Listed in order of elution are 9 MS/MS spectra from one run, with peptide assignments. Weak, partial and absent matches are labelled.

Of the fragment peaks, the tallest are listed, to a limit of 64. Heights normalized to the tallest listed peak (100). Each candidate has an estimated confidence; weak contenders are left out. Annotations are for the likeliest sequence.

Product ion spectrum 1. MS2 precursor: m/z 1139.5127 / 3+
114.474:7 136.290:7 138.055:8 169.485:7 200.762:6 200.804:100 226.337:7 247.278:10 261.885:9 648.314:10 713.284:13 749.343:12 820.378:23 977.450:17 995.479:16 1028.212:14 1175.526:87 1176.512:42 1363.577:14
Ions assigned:
y7	749.343
y8	820.378
b10	995.479
y11	1175.526
Candidate peptides:
1. IAPHESATSTPQSSIEETGESTPEEATGEESAR with an M+1 precursor (0.60)
2. something else (0.40)

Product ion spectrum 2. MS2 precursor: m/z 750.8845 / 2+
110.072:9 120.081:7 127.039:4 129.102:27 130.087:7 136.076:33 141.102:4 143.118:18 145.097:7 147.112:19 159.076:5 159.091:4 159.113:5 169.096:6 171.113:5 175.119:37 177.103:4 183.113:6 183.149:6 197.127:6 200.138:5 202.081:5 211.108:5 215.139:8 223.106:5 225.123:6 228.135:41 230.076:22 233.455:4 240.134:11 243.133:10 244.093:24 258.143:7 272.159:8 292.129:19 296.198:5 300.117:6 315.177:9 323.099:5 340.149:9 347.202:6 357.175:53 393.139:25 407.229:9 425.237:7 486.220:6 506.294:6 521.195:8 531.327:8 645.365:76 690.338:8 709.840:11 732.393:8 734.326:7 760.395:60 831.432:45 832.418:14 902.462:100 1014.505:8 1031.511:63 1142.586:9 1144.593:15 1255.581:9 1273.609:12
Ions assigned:
y1	175.119
int(LT-H2O)	197.127
a2	200.138
int(N[Deamidated]N-CO)	202.081
b2-NH3	211.108
int(LT)	215.139
int(EL-H2O)	225.123
b2	228.135
int(N[Deamidated]N)	230.076
int(EL)	243.133
int(NE)	244.093
b3-NH3	340.149
y3	347.202
b3	357.175
int(NELE)	486.220
y5	531.327
y6	645.365
y7	760.395
y8	831.432
y9	902.462
y10	1031.511
y11	1144.593
Candidate peptides:
1. INELEAAN[Deamidated]NALTAR (0.98)

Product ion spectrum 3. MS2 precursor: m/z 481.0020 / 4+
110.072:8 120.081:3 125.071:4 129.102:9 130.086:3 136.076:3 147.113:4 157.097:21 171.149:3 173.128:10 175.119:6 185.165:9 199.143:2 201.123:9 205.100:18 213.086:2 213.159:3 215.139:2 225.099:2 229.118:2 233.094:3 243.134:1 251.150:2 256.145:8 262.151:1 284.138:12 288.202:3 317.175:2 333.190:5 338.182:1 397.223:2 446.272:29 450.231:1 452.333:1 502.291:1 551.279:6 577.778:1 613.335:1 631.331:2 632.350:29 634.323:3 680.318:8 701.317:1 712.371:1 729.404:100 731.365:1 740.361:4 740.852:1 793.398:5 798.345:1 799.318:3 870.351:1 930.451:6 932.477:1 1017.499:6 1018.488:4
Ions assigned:
imm. H	110.072
y1	175.119
a2	185.165
b2	213.159
y2	262.151
y4	450.231
y5	551.279
y10^2+	577.778
y11^2+	634.323
y6	680.318
y13-H2O^2+	731.365
y13^2+	740.361
y7	793.398
y8	930.451
y9	1017.499
Candidate peptides:
1. IVVEPDLHSHLETSTSR with an M+1 precursor (0.99)

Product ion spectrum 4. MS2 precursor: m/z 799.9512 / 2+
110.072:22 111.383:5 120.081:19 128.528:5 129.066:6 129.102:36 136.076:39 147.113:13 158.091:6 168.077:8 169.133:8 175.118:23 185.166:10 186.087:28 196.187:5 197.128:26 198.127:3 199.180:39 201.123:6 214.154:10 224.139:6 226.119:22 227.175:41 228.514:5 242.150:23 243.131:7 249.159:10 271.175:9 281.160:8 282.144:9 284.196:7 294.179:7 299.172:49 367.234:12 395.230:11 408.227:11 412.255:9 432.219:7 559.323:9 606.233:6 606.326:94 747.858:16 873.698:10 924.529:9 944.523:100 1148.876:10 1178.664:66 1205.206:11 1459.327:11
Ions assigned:
imm. F	120.081
y1-H2O	129.102
y1	147.113
a2	158.091
b2-H2O	168.077
b2	186.087
int(II-CO)	199.180
int(QL-CO)	214.154
int(PQ)	226.119
int(II)	227.175
int(QL)	242.150
a3	271.175
b3-H2O	281.160
b3-NH3	282.144
int(GII)	284.196
y2	294.179
b3	299.172
b4-NH3	395.230
y3	408.227
b4	412.255
y5	606.326
y8	944.523
Candidate peptides:
1. QGIILEPQLPTNFK with an M+1 precursor (0.99)

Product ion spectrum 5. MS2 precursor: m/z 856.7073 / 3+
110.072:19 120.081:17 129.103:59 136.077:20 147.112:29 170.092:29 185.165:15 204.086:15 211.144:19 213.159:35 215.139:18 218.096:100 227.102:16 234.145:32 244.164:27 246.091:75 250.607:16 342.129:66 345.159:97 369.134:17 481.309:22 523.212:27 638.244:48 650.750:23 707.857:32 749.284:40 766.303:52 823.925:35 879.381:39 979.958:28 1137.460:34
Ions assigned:
y1-H2O	129.103
y1	147.112
a2	218.096
int(PE)	227.102
y2	234.145
b2	246.091
int(PED)	342.129
b3	345.159
y4	523.212
y5	638.244
y6-NH3	749.284
y6	766.303
y7	879.381
y9	1137.460
Candidate peptides:
1. NMVAPEDVDESLQEEIQDEC[Carbamidomethyl]SK with an M+3 precursor (0.90)

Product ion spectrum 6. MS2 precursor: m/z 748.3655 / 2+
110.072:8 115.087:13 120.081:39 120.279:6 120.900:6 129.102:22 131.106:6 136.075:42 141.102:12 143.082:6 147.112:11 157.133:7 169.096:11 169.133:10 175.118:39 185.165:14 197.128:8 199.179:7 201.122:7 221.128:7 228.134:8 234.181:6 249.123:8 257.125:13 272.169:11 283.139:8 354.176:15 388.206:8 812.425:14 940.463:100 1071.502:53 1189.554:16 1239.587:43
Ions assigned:
a1	115.087
imm. F	120.081
imm. Y	136.075
int(PA-CO)	141.102
b1	143.082
int(PA)	169.096
y1	175.118
b2	257.125
y2	272.169
int(NPA)	283.139
b3	354.176
y6	812.425
y8	940.463
y9	1071.502
y11	1239.587
Candidate peptides:
1. [Carbamyl]-VNPAMGAMYVFPR (0.85)
2. something else (0.15)

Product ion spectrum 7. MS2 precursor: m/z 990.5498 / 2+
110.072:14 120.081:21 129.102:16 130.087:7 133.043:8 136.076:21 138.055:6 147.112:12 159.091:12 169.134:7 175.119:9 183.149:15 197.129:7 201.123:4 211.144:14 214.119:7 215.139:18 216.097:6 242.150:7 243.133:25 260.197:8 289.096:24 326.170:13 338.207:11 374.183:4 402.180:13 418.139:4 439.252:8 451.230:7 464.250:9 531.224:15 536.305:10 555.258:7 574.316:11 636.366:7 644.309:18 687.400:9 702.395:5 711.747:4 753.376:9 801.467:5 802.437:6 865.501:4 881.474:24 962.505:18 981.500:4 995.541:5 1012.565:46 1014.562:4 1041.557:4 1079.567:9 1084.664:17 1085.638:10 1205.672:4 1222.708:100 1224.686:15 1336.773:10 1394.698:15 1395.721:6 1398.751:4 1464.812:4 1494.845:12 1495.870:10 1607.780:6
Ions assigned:
y1-H2O	129.102
y1-NH3	130.087
imm. C(cam)	133.043
y1	147.112
a2	215.139
int(GAL)	242.150
b2	243.133
y2	260.197
int(C[Carbamidomethyl]GA)	289.096
int(PLD)	326.170
b3-H2O	338.207
int(LC[Carbamidomethyl]GA)	402.180
int(LPLD)	439.252
int(PLPLD)	536.305
b5-H2O	555.258
y5	574.316
b6	644.309
y6	687.400
y7	802.437
y9-NH3	995.541
y9	1012.565
y11-NH3	1205.672
y11	1222.708
Candidate peptides:
1. EILC[Carbamidomethyl]GALPLPLDIANELK with an M+1 precursor (0.99)

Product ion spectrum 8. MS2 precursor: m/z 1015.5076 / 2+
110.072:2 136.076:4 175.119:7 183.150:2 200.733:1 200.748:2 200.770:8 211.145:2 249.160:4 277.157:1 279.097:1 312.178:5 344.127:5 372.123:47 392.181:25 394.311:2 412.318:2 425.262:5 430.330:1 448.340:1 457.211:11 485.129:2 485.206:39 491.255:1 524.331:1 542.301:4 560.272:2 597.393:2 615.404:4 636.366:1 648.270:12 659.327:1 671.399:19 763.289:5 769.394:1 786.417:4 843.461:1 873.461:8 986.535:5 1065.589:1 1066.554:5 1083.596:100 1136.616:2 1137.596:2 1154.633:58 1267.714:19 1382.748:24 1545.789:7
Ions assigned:
imm. H	110.072
imm. Y	136.076
y1	175.119
int(PL-CO)	183.150
int(PL)	211.145
int(LY-CO)	249.160
int(LY)	277.157
int(YD)	279.097
y2	312.178
a3	344.127
b3	372.123
int(LYD)	392.181
y3	425.262
a4	457.211
b4	485.206
y4	524.331
y9^2+	542.301
int(PLSDF)	560.272
b5	648.270
y5	671.399
y6-NH3	769.394
y7	873.461
y8	986.535
y9-H2O	1065.589
y9	1083.596
y10-H2O	1136.616
y10-NH3	1137.596
y10	1154.633
y11	1267.714
y12	1382.748
Candidate peptides:
1. C[Pyro-carbamidomethyl]EVLYDIAPLSDFVIHR (0.70)
2. something else (0.30)

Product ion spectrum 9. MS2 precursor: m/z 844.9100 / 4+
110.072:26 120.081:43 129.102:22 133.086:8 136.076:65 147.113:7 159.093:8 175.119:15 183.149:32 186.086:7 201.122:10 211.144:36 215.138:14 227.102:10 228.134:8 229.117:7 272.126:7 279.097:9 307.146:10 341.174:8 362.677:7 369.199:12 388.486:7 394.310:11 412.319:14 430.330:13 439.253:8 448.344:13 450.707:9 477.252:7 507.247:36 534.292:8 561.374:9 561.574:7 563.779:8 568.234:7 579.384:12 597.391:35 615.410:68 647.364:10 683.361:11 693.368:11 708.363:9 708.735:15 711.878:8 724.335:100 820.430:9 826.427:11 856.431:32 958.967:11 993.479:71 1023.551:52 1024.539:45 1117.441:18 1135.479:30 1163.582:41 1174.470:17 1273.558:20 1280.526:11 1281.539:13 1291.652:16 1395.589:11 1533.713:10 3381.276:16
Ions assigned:
imm. H	110.072
imm. Y	136.076
y1	175.119
int(PLID)	439.253
b9^2+	568.234
y6	693.368
y7	856.431
y16^2+	958.967
y8	993.479
b9	1135.479
y10	1163.582
y11	1291.652
Candidate peptides:
1. LC[Carbamidomethyl]TYHTETEPLIDYYALQGIHYYVNAAR with an M+2 precursor (0.90)

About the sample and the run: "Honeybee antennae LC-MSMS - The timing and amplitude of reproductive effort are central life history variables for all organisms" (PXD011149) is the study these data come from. Species of origin: Apis mellifera. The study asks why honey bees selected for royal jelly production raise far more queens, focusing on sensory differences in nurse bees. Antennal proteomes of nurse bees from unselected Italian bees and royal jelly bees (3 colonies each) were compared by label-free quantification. Nurse bee antennae homogenized in liquid nitrogen, urea/thiourea/CHAPS lysis, trypsin digestion, high pH reversed-phase fractionation into 7 fractions; nano-LC-MS/MS on Q Exactive HF with EASY-nLC 1200; label-free quantification in PEAKS. Protease used: trypsin.